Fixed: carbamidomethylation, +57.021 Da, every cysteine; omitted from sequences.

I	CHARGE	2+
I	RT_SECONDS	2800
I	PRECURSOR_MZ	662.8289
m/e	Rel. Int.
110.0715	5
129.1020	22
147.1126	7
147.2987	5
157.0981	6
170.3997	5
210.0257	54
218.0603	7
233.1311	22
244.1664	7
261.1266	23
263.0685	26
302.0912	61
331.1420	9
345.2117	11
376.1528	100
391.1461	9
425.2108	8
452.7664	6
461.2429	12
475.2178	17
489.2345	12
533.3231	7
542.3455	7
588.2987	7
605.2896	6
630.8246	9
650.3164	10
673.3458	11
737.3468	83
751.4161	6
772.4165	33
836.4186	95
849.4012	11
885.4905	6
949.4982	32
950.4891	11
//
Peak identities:
- y1-H2O, 129.1020
- y1, 147.1126
- int. M(+15.99)I-CO, 233.1311
- int. M(+15.99)I, 261.1266
- int. DM(+15.99), 263.0685
- y3, 345.2117
- b3, 376.1528
- a4, 461.2429
- int. DM(+15.99)IV, 475.2178
- b4, 489.2345
- b5, 588.2987
- precursor-CH4SO^2, 630.8246
- y6, 650.3164
- y7-CH4SO, 673.3458
- y7, 737.3468
- y8-CH4SO, 772.4165
- y8, 836.4186
- y9, 949.4982
Proposed peptides: {"IDM(+15.99)IVSAM(+15.99)SPTK": 0.99}
Modifications: oxidation on M3 and oxidation on M8; Calculated mass: 1323.6414 Da; Bonds covered: 6 of 11; Source protein: Amino acid ABC transporter substrate-binding protein (BSQ50_11600, A0A3Q8CHY2); Protein positions: 105-116; Neutral mass: 1323.643 Da; Residues whose order the peaks leave open: I1-M3, A7-S9, P10-T11

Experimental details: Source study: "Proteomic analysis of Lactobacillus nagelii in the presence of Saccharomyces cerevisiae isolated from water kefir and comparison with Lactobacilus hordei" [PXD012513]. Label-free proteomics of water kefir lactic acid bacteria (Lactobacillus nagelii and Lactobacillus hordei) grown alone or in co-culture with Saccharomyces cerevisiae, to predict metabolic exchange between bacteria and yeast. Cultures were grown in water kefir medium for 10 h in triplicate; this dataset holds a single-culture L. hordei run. Conditions of this sample: organism: Liquorilactobacillus hordei; strain: TMW 1.1822; material: whole culture cells; treatment: none (single culture); time: 10 hour; medium: water kefir medium. The peptides come from proteins digested with trypsin. The instrument was Q Exactive HF, and the fragmentation method was HCD.